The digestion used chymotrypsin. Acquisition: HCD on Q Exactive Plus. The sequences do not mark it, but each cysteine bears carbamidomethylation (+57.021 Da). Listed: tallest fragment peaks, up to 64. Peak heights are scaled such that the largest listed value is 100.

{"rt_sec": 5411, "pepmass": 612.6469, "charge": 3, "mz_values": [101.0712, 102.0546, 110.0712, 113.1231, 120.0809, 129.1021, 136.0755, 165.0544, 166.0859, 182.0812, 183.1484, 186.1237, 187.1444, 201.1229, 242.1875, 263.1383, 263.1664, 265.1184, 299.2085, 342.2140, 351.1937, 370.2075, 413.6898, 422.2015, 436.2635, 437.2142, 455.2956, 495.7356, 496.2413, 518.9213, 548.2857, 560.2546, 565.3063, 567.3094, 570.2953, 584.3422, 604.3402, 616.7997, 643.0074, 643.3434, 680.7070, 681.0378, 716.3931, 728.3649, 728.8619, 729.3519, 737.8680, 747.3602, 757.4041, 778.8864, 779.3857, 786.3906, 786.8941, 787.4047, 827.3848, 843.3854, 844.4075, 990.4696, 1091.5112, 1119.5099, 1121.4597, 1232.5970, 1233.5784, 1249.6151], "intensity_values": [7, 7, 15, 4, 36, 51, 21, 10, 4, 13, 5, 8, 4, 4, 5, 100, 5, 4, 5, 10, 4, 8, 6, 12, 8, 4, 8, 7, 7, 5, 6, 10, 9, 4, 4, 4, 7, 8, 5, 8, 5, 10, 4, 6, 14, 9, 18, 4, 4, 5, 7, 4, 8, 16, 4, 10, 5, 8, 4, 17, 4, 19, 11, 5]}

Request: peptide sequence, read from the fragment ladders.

From precursor m/z 612.6469 and charge 3+, the neutral mass comes to 1834.919 Da.

y series from the C-terminal end, starting value H2O + H+ (19.018):
y1 166.0859: +147.0681 = F
y2 263.1383: +97.0524 = P
y? 604.3402: +341.2019 = an unresolved gap
Gap from the last y ion to MH+: 1231.59 = an unresolved gap

The b-ion series, read from the N-terminus, with a start of 1.007 (one proton):
b2 186.1237: +185.1164 = a gap that fits G + K (order open)
b3 299.2085: +113.0848 = L/I
b4 436.2635: +137.0550 = H
b5 565.3063: +129.0428 = E
b6 728.3649: +163.0586 = Y
b7 843.3854: +115.0205 = D
b8 990.4696: +147.0842 = F
b9 1119.5099: +129.0403 = E
b10 1232.5970: +113.0871 = L/I

From these steps alone: [185.1164 Da]LHEYDFEL[341.2019 Da]PF. Read L as L or I.

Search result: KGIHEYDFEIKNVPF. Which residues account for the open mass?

- KG: calculated 185.116, observed 185.1164
- KNV: calculated 341.206, observed 341.2019
Its calculated mass is 1834.925 Da, and the precursor gives 1834.919.

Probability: 99%
Labelled peaks: 166.0859 -> y1; 263.1383 -> y2; 604.3402 -> y5; 186.1237 -> b2; 299.2085 -> b3; 436.2635 -> b4; 565.3063 -> b5; 728.3649 -> b6; 843.3854 -> b7; 422.2015 -> b7++; 990.4696 -> b8; 495.7356 -> b8++; 1119.5099 -> b9; 560.2546 -> b9++; 1232.5970 -> b10; 616.7997 -> b10++; 737.8680 -> b12++; 787.4047 -> b13++; 548.2857 -> b5-NH3; 413.6898 -> b7-NH3++; 728.8619 -> b12-H2O++; 729.3519 -> b12-NH3++; 778.8864 -> b13-NH3++; 1091.5112 -> a9; 242.1875 -> int(IK); 342.2140 -> int(KNV); 437.2142 -> int(GIHE); 455.2956 -> int(IKNV); 102.0546 -> Imm-E; 110.0712 -> Imm-H; 120.0809 -> Imm-F; 136.0755 -> Imm-Y; 496.2413 -> b8++ isotope; 779.3857 -> b13-NH3++ isotope